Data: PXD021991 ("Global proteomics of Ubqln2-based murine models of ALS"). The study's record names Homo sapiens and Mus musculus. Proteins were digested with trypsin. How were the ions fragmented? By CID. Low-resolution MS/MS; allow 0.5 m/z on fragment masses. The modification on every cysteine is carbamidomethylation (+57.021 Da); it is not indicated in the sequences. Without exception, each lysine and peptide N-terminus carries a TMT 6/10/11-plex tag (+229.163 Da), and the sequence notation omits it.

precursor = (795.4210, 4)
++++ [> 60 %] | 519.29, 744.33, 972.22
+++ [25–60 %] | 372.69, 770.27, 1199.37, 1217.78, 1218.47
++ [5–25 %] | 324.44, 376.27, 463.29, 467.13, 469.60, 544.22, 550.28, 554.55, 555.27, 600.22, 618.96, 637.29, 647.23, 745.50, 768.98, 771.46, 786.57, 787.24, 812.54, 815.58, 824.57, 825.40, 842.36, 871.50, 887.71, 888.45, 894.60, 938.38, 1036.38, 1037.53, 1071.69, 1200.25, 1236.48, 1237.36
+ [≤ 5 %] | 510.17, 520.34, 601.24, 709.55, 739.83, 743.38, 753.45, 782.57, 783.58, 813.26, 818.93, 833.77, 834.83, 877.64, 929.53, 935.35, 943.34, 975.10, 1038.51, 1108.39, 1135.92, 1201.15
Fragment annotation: y1 +K = 376.27 | y2 +S = 463.29 | y3 +S = 550.28 | y4 +P = 647.23 | y5 +P = 744.33 | y5++ = 372.69 | y6 +A = 815.58 | y7 +Q = 943.34 | y18++ = 972.22 | y19++ +Q = 1036.38 | y20++ +A = 1071.69 | b4 = 544.22 | b6 +PE = 770.27 | b8 +PA = 938.38 | b9++ +V = 519.29 | b11 +AQ = 1236.48 | b15++ = 818.93 | b24++ = 1218.47 | y5 13C = 745.50 | b6 13C = 771.46 | b11 13C = 1237.36
Possible sequences:
1. AAATPEPAVAQPDSTALEGATGQAPPSSK [very high]
PTMs: only the fixed ones | Molecular formula: C131[13C]8H226N34[15N]2O48 | Theoretical neutral mass: 3177.6559 Da | Share of listed intensity explained: 58% | Cleavages seen: 14 of 28 | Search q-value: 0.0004 | From protein: CaM kinase-like vesicle-associated protein (Camkv, Q3UHL1) | Protein positions: 467-495 | Order not fixed by the main ion series: A1-T4, P5-E6, P7-A8, P12-T15, A16-G22